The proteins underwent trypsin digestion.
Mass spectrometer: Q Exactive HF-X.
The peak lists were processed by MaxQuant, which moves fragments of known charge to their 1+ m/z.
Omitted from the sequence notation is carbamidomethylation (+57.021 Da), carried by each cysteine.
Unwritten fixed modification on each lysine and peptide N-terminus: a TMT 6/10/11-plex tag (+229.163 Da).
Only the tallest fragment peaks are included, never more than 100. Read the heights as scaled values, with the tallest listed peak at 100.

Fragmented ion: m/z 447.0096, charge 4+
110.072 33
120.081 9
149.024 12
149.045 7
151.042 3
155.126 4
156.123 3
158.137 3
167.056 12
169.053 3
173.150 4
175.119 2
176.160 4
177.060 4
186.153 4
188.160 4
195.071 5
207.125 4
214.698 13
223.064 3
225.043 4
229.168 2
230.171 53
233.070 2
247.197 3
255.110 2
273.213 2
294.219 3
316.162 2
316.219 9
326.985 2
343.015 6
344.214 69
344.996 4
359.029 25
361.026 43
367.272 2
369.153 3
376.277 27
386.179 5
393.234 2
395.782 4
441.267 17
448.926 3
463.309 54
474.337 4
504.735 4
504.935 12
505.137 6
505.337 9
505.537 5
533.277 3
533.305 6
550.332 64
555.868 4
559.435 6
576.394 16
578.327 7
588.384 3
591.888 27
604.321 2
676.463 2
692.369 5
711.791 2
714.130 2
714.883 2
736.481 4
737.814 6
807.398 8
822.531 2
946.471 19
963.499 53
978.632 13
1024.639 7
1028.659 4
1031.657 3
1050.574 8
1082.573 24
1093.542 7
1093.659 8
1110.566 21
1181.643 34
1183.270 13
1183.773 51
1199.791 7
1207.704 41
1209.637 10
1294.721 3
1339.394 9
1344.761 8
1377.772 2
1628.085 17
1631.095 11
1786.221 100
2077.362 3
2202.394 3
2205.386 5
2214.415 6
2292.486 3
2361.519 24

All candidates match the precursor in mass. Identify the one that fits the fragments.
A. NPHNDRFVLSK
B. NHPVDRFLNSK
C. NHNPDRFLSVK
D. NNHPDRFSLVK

It's A: NPHNDRFVLSK. Match counts for b and y ions: 17 for A, 5 for B, 9 for C and 9 for D.

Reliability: secure, 99%
Fragment assignments: 110.07 (immonium H), 120.08 (immonium F), 230.17 (tag ion), 316.22 (a1), 344.21 (b1), 376.28 (y1), 386.18 (internal NDR), 441.27 (b2), 448.93 (y9+++), 463.31 (y2), 550.33 (a3), 576.39 (y3), 578.33 (b3), 692.37 (b4), 807.40 (b5), 822.53 (y5), 946.47 (b6-NH3), 963.50 (b6), 978.63 (y6), 1082.57 (a7), 1093.54 (b7-NH3), 1093.66 (y7), 1110.57 (b7), 1181.64 (a8), 1207.70 (y8), 1209.64 (b8), 1344.76 (y9)